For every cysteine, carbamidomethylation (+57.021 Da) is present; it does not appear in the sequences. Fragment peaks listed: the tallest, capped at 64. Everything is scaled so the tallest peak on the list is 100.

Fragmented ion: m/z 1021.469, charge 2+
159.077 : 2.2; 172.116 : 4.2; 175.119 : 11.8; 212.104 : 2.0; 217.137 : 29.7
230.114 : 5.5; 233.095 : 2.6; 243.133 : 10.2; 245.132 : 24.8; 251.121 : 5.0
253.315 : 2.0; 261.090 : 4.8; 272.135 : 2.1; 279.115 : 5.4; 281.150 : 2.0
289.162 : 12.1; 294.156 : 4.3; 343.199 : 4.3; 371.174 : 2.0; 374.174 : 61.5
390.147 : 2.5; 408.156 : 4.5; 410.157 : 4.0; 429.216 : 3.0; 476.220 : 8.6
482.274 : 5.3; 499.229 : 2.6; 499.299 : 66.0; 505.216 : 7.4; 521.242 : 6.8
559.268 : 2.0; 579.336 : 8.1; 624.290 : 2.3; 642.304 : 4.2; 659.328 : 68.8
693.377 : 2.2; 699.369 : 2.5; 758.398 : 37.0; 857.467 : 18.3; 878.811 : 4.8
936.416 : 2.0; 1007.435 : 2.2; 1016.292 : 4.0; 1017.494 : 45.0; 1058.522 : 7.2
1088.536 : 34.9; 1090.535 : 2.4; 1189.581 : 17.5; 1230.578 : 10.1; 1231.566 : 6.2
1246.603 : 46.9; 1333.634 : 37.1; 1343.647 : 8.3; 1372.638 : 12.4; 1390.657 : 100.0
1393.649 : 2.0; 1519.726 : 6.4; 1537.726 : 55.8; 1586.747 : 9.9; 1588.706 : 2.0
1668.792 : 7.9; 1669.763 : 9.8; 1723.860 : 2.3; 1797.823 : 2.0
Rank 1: MLEMFGSGTACVVCPINR (very high, 99%)
Modified residues: only the fixed ones
Monoisotopic mass: 2040.9253 Da
Backbone bonds with an ion: 15 of 17
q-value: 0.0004
Protein's organism: Nematostella vectensis
Residues whose order the peaks leave open: M1-L2, P15-I16
Annotated peaks:
159.077 : 2.2 GT internal; 172.116 : 4.2 none; 175.119 : 11.8 y(1); 212.104 : 2.0 GTA-H2O internal; 217.137 : 29.7 a(2)
230.114 : 5.5 GTA internal; 233.095 : 2.6 EM-CO internal; 243.133 : 10.2 LE internal; 245.132 : 24.8 b(2); 251.121 : 5.0 MF-CO internal
253.315 : 2.0 none; 261.090 : 4.8 EM internal; 272.135 : 2.1 y(2)-NH3; 279.115 : 5.4 MF internal; 281.150 : 2.0 none
289.162 : 12.1 y(2); 294.156 : 4.3 none; 343.199 : 4.3 none; 371.174 : 2.0 CPI internal; 374.174 : 61.5 b(3)
390.147 : 2.5 GTAC internal; 408.156 : 4.5 EMF internal; 410.157 : 4.0 none; 429.216 : 3.0 none; 476.220 : 8.6 none
482.274 : 5.3 y(4)-NH3; 499.229 : 2.6 none; 499.299 : 66.0 y(4); 505.216 : 7.4 b(4); 521.242 : 6.8 LEMF internal
559.268 : 2.0 none; 579.336 : 8.1 none; 624.290 : 2.3 none; 642.304 : 4.2 y(5)-NH3; 659.328 : 68.8 y(5)
693.377 : 2.2 none; 699.369 : 2.5 none; 758.398 : 37.0 y(6); 857.467 : 18.3 y(7); 878.811 : 4.8 none
936.416 : 2.0 none; 1007.435 : 2.2 b(10)-H2O; 1016.292 : 4.0 none; 1017.494 : 45.0 y(8); 1058.522 : 7.2 none
1088.536 : 34.9 y(9); 1090.535 : 2.4 none; 1189.581 : 17.5 y(10); 1230.578 : 10.1 none; 1231.566 : 6.2 none
1246.603 : 46.9 y(11); 1333.634 : 37.1 y(12); 1343.647 : 8.3 none; 1372.638 : 12.4 y(13)-H2O; 1390.657 : 100.0 y(13)
1393.649 : 2.0 none; 1519.726 : 6.4 y(14)-H2O; 1537.726 : 55.8 y(14); 1586.747 : 9.9 none; 1588.706 : 2.0 none
1668.792 : 7.9 none; 1669.763 : 9.8 none; 1723.860 : 2.3 none; 1797.823 : 2.0 y(16)

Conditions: The sample comes from Nematostella vectensis. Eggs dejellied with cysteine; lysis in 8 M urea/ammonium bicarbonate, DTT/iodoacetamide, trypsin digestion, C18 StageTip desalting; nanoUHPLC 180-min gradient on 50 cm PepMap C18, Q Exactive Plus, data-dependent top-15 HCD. The proteins underwent trypsin digestion. Multiply charged fragments may be listed at their singly charged m/z, since the data were charge-deconvoluted.